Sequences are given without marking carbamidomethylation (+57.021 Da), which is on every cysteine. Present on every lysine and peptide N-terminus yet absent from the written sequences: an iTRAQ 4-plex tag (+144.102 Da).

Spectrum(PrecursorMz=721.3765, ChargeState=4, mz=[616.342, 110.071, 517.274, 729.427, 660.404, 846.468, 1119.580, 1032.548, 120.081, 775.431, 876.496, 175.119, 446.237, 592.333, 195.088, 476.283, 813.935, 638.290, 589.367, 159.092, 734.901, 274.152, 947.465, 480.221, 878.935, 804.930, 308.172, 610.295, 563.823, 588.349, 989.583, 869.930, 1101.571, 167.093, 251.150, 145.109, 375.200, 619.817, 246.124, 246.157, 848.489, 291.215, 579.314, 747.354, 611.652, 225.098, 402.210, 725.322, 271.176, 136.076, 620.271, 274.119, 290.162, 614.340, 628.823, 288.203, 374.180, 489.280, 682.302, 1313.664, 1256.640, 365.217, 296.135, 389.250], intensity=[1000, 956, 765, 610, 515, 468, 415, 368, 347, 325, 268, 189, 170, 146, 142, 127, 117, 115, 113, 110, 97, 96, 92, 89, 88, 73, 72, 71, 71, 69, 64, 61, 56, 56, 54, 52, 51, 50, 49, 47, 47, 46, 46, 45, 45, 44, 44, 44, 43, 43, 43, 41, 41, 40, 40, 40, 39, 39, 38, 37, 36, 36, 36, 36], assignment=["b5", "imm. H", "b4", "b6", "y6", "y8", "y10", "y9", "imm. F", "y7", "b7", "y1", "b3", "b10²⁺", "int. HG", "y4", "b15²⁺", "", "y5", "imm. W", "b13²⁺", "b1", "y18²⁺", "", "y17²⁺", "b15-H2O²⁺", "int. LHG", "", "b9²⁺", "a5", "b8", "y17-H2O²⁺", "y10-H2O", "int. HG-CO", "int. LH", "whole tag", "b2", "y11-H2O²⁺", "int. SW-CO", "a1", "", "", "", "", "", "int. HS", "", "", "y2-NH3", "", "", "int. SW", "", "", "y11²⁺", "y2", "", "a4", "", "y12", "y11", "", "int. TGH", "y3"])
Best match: ETAAVIFLHGLGDTGHSWADALSTIR, probability 99%
PTMs: only the fixed ones; Molecular formula: C126[13C]3H200N35[15N]O39; Intensity explained: 91%; Bonds covered: 23 of 25; Protein match: Acyl-protein thioesterase 2 (Lypla2, Q9WTL7); Residues: 23-48; Stretches of unproven order: L11-D13

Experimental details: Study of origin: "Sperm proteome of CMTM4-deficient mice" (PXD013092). The sample originates from Mus musculus. The enzyme used for digestion was trypsin. Data were collected on Q Exactive.